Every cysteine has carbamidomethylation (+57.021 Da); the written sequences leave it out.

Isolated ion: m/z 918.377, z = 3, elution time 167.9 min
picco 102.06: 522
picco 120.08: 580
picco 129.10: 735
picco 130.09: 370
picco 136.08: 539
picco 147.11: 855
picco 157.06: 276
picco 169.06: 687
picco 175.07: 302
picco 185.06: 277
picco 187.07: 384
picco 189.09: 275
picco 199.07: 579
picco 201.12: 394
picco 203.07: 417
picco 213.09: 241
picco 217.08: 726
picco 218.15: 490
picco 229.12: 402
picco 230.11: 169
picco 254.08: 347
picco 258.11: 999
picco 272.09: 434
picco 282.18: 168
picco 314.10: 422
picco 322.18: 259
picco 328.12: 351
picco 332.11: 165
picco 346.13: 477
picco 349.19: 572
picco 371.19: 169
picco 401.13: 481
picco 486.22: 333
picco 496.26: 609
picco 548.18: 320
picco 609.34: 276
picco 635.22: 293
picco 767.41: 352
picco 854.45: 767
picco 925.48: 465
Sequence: DSSEESDSSEESDIDSEASSALFMAK (confidence 90%)
Modified residues: none
Calculated monoisotopic mass: 2752.1029 Da
From protein: General transcription factor IIF subunit 1 (GTF2F1, P35269)
Residues whose order the peaks leave open: D1-S2, S3-E5, D7-E17, S20-A21
Peak assignments: 102.06 imm E, 120.08 imm F, 129.10 y1-H2O, 130.09 y1-NH3, 147.11 y1, 175.07 a2, 185.06 b2-H2O, 189.09 int SE-CO, 199.07 int SE-H2O, 201.12 y2-NH3, 203.07 b2, 217.08 int SE, 218.15 y2, 229.12 int DI, 272.09 b3-H2O, 314.10 int ESD-H2O, 328.12 int SEE-H2O, 332.11 int ESD, 346.13 int SEE, 349.19 y3, 401.13 b4-H2O, 496.26 y4, 548.18 b5, 609.34 y5, 635.22 b6, 767.41 y7, 854.45 y8, 925.48 y9

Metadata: The analysed material came from Homo sapiens. Cell fractionation into secreted, cytoplasmic and nuclear proteins; bottom-up digestion; data-dependent LC-MS/MS on a Q Exactive Orbitrap; MaxQuant identification and label-free quantification. Proteolysis was carried out with trypsin. Acquired with HCD fragmentation.